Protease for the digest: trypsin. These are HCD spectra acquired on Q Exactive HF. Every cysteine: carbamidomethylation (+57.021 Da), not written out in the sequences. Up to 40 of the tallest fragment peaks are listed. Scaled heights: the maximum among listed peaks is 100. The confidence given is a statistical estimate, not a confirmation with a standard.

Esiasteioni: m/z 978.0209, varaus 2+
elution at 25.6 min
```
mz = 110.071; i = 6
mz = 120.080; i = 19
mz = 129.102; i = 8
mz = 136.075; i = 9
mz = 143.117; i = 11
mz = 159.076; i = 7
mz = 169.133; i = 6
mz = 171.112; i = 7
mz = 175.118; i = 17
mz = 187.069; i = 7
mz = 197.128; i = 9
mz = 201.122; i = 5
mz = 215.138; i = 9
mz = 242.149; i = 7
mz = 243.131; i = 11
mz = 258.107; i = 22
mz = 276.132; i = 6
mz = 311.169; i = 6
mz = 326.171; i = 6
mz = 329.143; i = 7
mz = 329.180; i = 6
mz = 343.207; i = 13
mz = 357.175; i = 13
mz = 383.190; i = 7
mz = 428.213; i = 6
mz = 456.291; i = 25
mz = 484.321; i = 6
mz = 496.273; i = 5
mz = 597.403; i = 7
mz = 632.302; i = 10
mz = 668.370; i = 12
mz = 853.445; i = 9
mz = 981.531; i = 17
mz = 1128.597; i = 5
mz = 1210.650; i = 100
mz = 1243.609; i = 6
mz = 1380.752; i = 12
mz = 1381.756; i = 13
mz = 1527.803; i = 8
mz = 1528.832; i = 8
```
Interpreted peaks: 120.080 imm(F) | 143.117 AV-28 internal | 159.076 a2 | 171.112 AV internal | 175.118 y1 | 187.069 b2 | 242.149 AVA internal | 258.107 b3 | 276.132 AFG internal | 326.171 PDL internal | 329.180 a4 | 343.207 y3 | 357.175 b4 | 428.213 b5 | 456.291 y4 | 632.302 b7 | 668.370 y6 | 853.445 y8 | 1210.650 y11 | 1380.752 y13 | 1381.756 y13 isotope
Best match: ADAVAFGIPFIANPDLPAR
How sure: 99%
Molecular formula: C91H139N23O25
Monoisotopic mass: 1954.0312 Da
Mass error: -2.0 ppm
Share of listed intensity explained: 69%
Bond coverage: 12 of 18
Measured neutral mass: 1954.027 Da